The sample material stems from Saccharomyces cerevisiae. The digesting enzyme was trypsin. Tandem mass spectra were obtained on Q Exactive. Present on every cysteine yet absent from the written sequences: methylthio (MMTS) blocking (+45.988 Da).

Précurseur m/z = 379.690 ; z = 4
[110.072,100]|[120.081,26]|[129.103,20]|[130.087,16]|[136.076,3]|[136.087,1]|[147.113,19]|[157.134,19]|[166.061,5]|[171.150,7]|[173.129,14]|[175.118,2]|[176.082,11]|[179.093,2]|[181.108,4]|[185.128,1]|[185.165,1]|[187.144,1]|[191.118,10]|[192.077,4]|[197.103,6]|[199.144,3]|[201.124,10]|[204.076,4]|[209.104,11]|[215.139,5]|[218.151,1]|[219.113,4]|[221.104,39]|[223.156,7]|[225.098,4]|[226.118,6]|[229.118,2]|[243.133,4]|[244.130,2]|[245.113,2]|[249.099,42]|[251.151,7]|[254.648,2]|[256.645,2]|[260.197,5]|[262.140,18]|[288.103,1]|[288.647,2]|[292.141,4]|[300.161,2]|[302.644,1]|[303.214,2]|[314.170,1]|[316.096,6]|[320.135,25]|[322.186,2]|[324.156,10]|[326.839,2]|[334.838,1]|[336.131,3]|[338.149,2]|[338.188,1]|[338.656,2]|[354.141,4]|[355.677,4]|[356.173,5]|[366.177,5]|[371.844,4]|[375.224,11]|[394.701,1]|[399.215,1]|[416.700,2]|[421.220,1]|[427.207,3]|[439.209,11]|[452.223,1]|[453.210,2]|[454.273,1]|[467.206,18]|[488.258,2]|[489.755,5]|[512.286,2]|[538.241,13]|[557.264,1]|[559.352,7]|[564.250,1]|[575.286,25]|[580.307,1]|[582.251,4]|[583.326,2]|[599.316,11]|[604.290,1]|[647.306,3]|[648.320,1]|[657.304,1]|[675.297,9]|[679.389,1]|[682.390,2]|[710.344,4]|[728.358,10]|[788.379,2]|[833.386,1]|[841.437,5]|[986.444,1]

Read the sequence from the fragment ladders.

Precursor (4+) at m/z 379.690: neutral mass 1514.731 Da.

The y series goes from the C-terminus, and its starting value is water plus a proton (19.018):
y1 147.113: +128.095 = K
y2 262.140: +115.027 = D
y3 375.224: +113.084 = L/I
y4 512.286: +137.062 = H
y5 599.316: +87.030 = S
y6 728.358: +129.042 = E
y7 841.437: +113.079 = L/I
Last y ion to whole peptide (MH+): 674.30 = a gap of unknown composition

Reading from the N-terminal end, the b series starts at a proton (1.007):
b2 249.099: +248.092 = possibly M(+15.99) + T
b3 320.135: +71.036 = A
b4 467.206: +147.071 = F
b5 538.241: +71.035 = A
b6 675.297: +137.056 = H
b7 788.379: +113.082 = L/I

Result: (248.092 Da)AFAHLESHLDK, incomplete where a mass is shown. Read L as L or I.

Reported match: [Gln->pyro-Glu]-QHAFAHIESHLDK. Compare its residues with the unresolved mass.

248.092 Da is [Gln->pyro-Glu]-QH, whose residues add up to 248.091.
Its calculated mass is 1514.727 Da, and the precursor gives 1514.731.

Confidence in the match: 99%
Peaks accounted for:
147.11 → y1
262.14 → y2
375.22 → y3
512.29 → y4
256.65 → y4^2+
599.32 → y5
300.16 → y5^2+
728.36 → y6
841.44 → y7
421.22 → y7^2+
489.76 → y8^2+
326.84 → y8^3+
249.10 → b2
320.14 → b3
467.21 → b4
538.24 → b5
675.30 → b6
338.15 → b6^2+
788.38 → b7
394.70 → b7^2+
129.10 → y1-18
130.09 → y1-17
244.13 → y2-18
245.11 → y2-17
710.34 → y6-18
355.68 → y6-18^2+
356.17 → y6-17^2+
225.10 → b4-18^2+
986.44 → b9-18
221.10 → a2
292.14 → a3
439.21 → a4
647.31 → a6
181.11 → int. HA-28
191.12 → int. AF-28
201.12 → int. LD-28
209.10 → int. HA
215.14 → int. IE-28
219.11 → int. AF
223.16 → int. HI-28
229.12 → int. LD
243.13 → int. IE
251.15 → int. HI
322.19 → int. AHI
336.13 → int. ESH-18
354.14 → int. ESH
366.18 → int. HLD
427.21 → int. HAFA
453.21 → int. SHLD
110.07 → Imm-H
120.08 → Imm-F